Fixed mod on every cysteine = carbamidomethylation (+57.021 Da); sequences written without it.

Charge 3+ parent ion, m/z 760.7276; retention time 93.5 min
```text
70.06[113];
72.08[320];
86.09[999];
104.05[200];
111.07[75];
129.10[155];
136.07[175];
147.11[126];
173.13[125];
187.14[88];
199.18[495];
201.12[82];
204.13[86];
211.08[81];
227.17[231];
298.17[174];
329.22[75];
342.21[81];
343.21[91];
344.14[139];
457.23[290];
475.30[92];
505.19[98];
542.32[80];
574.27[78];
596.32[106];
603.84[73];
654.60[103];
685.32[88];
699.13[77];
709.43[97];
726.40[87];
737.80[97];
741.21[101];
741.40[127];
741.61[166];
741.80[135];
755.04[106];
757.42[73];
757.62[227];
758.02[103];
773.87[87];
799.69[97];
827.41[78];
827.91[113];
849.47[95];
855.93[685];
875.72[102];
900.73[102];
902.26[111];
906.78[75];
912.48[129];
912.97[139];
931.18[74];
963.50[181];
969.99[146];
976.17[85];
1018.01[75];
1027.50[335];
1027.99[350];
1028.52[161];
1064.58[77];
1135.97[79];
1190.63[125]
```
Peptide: ILDDIGGAFGMGAVGGSAFHFLK
Conf.: 90%
PTMs: none
Monoisotopic mass: 2279.1409 Da
Precursor mass error: +8.8 ppm
Intensity explained: 51%
Cleavages seen: 10 of 22
Protein: Mitochondrial import inner membrane translocase subunit TIM17-2 (L484_006999, W9SV38)
Location: 15-37
Neutral mass: 2279.161 Da
Order not fixed by the main ion series: G7-M11, G12-V14, S17-H20, F21-L22
Peak labels: 72.08: immonium V | 86.09: immonium L/I | 104.05: immonium M | 129.10: y1-H2O | 147.11: y1 | 199.18: a2 | 204.13: y3++ | 227.17: b2 | 342.21: b3 | 457.23: b4 | 755.04: parent-NH3+++ | 827.41: y17++ | 827.91: y17++ 13C | 849.47: y7 | 855.93: y18++ | 912.48: y19++ | 963.50: y9 | 969.99: y20++ | 1027.50: y21++ | 1190.63: y12

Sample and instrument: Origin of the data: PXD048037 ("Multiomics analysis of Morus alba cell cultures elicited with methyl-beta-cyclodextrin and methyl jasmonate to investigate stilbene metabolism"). The sample was sourced from Morus alba. The sample: material: suspension culture cells; extract: total protein, phenol extraction, tryptic digest; time: 24 h. Proteolysis was carried out with trypsin. Instrument: 6550 iFunnel Q-TOF LC/MS, CID.